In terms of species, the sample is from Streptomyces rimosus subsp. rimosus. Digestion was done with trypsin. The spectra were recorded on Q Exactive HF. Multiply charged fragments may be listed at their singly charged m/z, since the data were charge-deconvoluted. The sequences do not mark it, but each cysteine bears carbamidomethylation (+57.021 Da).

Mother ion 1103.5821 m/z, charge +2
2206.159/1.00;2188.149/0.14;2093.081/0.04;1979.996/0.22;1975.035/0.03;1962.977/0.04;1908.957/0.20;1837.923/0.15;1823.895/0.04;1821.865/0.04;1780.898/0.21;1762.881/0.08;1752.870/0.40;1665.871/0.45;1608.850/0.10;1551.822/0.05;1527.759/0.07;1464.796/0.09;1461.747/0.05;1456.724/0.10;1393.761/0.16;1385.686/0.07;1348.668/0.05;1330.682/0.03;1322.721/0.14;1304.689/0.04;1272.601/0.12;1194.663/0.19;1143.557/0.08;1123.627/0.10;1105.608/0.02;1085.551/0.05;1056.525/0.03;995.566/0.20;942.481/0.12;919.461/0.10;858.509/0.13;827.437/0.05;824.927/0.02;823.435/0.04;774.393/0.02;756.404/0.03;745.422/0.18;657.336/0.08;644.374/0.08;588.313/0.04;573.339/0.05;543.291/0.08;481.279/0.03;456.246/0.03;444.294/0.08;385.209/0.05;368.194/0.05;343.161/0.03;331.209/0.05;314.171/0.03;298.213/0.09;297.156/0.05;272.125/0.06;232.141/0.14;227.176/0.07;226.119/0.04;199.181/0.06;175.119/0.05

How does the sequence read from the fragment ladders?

The precursor at m/z 1103.5821, charge 2+, has a neutral mass of 2205.150 Da.

y series, C-terminal end first, starting from the mass of water plus a proton (19.018):
y1 175.119: +156.101 = R
y2 232.141: +57.022 = G
y3 331.209: +99.068 = V
y4 444.294: +113.085 = L/I
y5 573.339: +129.045 = E
y6 644.374: +71.035 = A
y7 745.422: +101.048 = T
y8 858.509: +113.087 = L/I
y9 995.566: +137.057 = H
y10 1123.627: +128.061 = Q
y11 1194.663: +71.036 = A
y12 1322.721: +128.058 = Q
y13 1393.761: +71.040 = A
y14 1464.796: +71.035 = A
y15 1551.822: +87.026 = S
y16 1608.850: +57.028 = G
y17 1665.871: +57.021 = G
y18 1780.898: +115.027 = maybe D
y19 1837.923: +57.025 = G
y20 1908.957: +71.034 = A
y21 1979.996: +71.039 = A
y22 2093.081: +113.085 = L/I
Remainder from the last y ion to MH+: 113.08 = L/I

Start at 1.007 (a proton) and follow the b series from the N-terminus:
b2 227.176: +226.169 = maybe L/I + L/I
b3 298.213: +71.037 = A
b 1348.668: +1050.455 = residues left unassigned
b 1461.747: +113.079 = L/I
b 1762.881: +301.134 = residues left unassigned
b 1975.035: +212.154 = a gap that fits L/I + V (order open)
Gap between the last b ion and the whole peptide (MH+, less water): 213.11 = a gap that fits G + R, or N + V (order open)

Result: LLAAG[115.027 Da]GGSAAQAQHLTAELVGR, incomplete where a mass is shown. Each L may be isoleucine.

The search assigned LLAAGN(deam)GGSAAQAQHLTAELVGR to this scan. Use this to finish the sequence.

115.027 = N(deam) (calculated 115.027)
Calculated mass 2205.150 Da; observed 2205.150 Da.

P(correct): 0.99
Fragment ions:
ion	m/z
parent+	2206.159
y17+	1665.871
y21+	1979.996
y18+	1780.898
y9+	995.566
y20+	1908.957
y11+	1194.663
y7+	745.422
y13+	1393.761
y19+	1837.923
y2+	232.141
y12+	1322.721
y8+	858.509
y10+	1123.627
y19++	919.461
y16+	1608.850
b3+	298.213
y14+	1464.796
y6+	644.374
y4+	444.294
b19+	1762.881
b2+	227.176
a2+	199.181
y15+	1551.822
b15+	1348.668
y3+	331.209
b16+	1461.747
y5+	573.339
y1+	175.119
y22+	2093.081
y21-NH3+	1962.977
b21+	1975.035
int(AEL)	314.171
y10-H2O+	1105.608
y17-NH3++	824.927